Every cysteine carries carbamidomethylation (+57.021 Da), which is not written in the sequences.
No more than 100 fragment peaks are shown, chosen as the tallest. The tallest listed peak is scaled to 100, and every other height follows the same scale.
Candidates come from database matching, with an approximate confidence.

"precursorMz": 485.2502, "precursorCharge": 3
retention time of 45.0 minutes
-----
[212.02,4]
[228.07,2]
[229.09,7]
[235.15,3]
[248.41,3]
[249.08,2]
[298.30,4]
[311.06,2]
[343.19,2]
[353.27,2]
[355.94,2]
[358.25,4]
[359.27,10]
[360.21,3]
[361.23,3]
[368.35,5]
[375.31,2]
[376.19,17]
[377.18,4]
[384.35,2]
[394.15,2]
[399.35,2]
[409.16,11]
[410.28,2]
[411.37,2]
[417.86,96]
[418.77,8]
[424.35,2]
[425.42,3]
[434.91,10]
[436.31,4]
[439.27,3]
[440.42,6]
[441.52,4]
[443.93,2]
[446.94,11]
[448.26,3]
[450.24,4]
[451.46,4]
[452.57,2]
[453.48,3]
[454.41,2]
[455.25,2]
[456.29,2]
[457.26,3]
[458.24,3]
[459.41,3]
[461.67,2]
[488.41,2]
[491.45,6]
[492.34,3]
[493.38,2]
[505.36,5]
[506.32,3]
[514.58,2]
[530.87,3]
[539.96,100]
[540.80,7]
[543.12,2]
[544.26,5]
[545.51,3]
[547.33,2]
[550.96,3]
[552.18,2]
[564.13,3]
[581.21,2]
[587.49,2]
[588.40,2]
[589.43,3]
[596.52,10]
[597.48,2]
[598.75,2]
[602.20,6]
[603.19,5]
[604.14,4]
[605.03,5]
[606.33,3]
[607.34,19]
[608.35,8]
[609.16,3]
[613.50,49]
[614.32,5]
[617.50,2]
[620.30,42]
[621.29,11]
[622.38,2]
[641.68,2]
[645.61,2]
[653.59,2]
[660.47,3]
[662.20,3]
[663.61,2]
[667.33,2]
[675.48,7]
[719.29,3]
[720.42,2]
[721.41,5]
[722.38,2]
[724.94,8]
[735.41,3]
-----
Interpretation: DFNKDVKDMLTK 0.99
Chemical formula: C63H104N16O21S; Calculated mass: 1452.7283 Da; Explained intensity: 33%
Matched peaks: 607.34 [y(5)], 735.41 [y(6)], 417.86 [y(7)++], 596.52 [y(10)++], 446.94 [y(11)+++], 505.36 [b(4)], 620.30 [b(5)], 719.29 [b(6)], 409.16 [y(7)-H2O++ or y(7)-NH3++], 608.35 [y(5) M+1], 621.29 [b(5) M+1]

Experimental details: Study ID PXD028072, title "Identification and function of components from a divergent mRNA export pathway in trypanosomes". Species of origin: Trypanosoma cruzi Dm28c. Experimental condition: strain: Dm28c; genotype: wild type. The enzyme used for digestion was trypsin. Instrument: LTQ Orbitrap XL ETD. Fragments were measured at unit resolution, so match them within 0.5 m/z.